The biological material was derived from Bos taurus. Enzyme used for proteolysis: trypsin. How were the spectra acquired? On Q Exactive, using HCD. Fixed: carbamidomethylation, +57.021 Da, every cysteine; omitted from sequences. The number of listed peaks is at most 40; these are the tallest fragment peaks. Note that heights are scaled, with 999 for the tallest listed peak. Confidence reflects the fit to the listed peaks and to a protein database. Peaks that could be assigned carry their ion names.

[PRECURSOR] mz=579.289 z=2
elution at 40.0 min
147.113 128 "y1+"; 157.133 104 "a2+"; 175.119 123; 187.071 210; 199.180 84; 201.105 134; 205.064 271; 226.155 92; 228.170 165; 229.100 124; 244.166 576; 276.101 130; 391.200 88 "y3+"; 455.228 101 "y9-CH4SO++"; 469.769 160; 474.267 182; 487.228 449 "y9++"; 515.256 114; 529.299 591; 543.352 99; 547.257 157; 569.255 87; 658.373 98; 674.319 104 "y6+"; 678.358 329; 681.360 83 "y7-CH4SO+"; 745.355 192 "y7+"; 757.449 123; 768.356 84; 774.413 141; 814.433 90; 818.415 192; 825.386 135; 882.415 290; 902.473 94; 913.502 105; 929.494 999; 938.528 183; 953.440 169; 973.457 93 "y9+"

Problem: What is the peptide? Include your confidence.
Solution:
- ALPMAGPEPM[Oxidation]K (probable)
- ALPMAGPEM[Oxidation]PK (unlikely)
Two adjacent residues could be the other way round.
Probable co-eluting peptide: M[Oxidation]GAGM[Oxidation]GFGLER/2 at m/z 579.26, with y1+ = 175.119, b2+ = 205.064, b3+ = 276.101, y4+ = 474.267, y6+ = 678.358, y8+ = 882.415